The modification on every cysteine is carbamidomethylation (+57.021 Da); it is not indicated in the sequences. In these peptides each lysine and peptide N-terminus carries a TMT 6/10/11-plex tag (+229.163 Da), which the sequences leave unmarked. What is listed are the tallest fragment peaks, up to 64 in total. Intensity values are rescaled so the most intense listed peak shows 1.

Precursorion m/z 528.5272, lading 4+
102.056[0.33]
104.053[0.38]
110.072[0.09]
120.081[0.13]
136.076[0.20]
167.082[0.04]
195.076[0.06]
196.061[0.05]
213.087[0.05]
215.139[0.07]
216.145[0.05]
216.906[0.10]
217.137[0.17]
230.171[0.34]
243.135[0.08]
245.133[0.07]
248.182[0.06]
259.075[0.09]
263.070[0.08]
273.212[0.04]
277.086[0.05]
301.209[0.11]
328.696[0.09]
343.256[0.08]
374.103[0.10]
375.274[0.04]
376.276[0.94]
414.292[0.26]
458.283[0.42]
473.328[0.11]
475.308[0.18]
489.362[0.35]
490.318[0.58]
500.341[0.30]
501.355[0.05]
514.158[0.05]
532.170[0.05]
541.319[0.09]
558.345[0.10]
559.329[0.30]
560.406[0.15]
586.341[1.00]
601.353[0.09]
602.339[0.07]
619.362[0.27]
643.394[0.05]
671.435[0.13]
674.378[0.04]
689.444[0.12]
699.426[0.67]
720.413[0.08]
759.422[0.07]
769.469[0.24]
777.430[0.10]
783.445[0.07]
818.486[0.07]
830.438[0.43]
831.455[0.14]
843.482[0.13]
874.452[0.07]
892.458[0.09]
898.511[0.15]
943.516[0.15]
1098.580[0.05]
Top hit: IDQLM[+15.9949]IEMDGTENK
Certainty: likely
Competing matches: IDQLMIEM[+15.9949]DGTENK (unlikely)
Observed mass: 2110.080 Da
Marked peaks, assuming the first: 586.341 -> b3; 376.276 -> y1; 699.426 -> b4; 490.318 -> y2; 458.283 -> b2; 104.053 -> immonium M; 230.171 -> intact tag; 102.056 -> immonium E; 619.362 -> y3; 671.435 -> a4; 777.430 -> y5; 558.345 -> a3; 892.458 -> y6; 601.353 -> y3-H2O; 343.256 -> b1; 243.135 -> int IE; 720.413 -> y4; 759.422 -> y5-H2O; 602.339 -> y3-NH3; 874.452 -> y6-H2O; 215.139 -> int IE-CO

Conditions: Sample from Rattus norvegicus. The sample: material: adenohypophysis; multiplexed conditions: negative control and GnRH (gonadorelin) treated. Proteins were subjected to digestion with trypsin. MS2 spectra: HCD, acquired on Q Exactive HF.